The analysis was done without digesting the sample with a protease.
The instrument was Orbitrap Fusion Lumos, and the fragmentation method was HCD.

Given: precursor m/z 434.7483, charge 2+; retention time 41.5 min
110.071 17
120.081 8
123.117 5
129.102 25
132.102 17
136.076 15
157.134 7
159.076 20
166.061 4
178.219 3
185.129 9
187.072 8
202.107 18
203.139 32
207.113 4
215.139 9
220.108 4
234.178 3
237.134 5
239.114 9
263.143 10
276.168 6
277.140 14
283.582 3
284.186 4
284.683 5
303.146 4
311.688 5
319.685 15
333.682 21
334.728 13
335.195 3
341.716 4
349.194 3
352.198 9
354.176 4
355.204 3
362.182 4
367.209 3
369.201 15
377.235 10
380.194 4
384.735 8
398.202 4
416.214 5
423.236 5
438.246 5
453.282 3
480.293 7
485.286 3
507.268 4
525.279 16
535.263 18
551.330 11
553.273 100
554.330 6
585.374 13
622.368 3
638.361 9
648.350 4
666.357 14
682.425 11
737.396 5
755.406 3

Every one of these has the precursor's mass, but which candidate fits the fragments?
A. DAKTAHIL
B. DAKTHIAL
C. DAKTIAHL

Answer: B

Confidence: 99%
What each peak is: 110.07: imm. H; 132.10: y1; 159.08: a2; 185.13: y2-H2O; 187.07: b2; 203.14: y2; 239.11: internal TH; 277.14: b5++; 333.68: b6++; 341.72: y6++; 352.20: internal THI; 367.21: internal KTH; 369.20: b7++; 377.24: y7++; 398.20: b4-H2O; 416.21: b4; 423.24: internal THIA; 438.25: internal AKTH; 453.28: y4; 480.29: internal KTHI; 525.28: a5; 535.26: b5-H2O; 553.27: b5; 554.33: y5; 638.36: a6; 648.35: b6-H2O; 666.36: b6; 682.43: y6; 737.40: b7